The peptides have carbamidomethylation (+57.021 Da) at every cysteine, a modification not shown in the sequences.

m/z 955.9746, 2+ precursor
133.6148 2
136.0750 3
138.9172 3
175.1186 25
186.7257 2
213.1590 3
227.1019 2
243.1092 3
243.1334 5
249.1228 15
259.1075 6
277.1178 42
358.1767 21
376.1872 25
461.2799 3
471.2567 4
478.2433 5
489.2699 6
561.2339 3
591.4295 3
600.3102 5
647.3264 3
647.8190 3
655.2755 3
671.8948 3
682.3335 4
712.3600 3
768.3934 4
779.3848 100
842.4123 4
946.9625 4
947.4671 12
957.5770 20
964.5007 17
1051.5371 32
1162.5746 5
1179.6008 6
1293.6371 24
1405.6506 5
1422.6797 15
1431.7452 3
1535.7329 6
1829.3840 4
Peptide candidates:
1) EFVLENQSGKPGFTAMR	99%
PTMs: none | Monoisotopic mass: 1909.9356 Da | Precursor mass error: -0.5 ppm | Explained intensity: 85% | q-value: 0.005 | Order not fixed by the main ion series: E1-F2, G9-K10, G12-F13, T14-M16
Peak labels:
- 779.3848: y7
- 277.1178: b2
- 1051.5371: y10
- 376.1872: b3
- 175.1186: y1
- 1293.6371: y12
- 358.1767: b3-H2O
- 964.5007: y9
- 249.1228: a2
- 1422.6797: y13
- 947.4671: parent-NH3(2+)
- 489.2699: b4
- 1179.6008: y11
- 259.1075: b2-H2O
- 478.2433: y4
- 1405.6506: y13-NH3
- 243.1334: int(LE)
- 1162.5746: y11-NH3
- 471.2567: b4-H2O
- 946.9625: parent-H2O(2+)
- 768.3934: y14(2+)
- 842.4123: b7-H2O
- 682.3335: y6
- 243.1092: int(NQ)
- 647.3264: y12(2+)
- 213.1590: int(VL)

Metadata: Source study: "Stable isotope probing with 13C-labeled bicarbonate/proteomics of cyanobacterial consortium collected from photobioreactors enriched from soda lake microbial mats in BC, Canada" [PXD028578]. Sample conditions: organism: cyanobacterial consortium (Candidatus Phormidium alkaliphilum with heterotrophic bacteria); material: cell pellet; treatment: 13C-bicarbonate (2% 13C); setting: stirred photobioreactor, 16:8 h light:dark. Proteolysis was carried out with trypsin. Note that the data were acquired on Q Exactive with HCD fragmentation.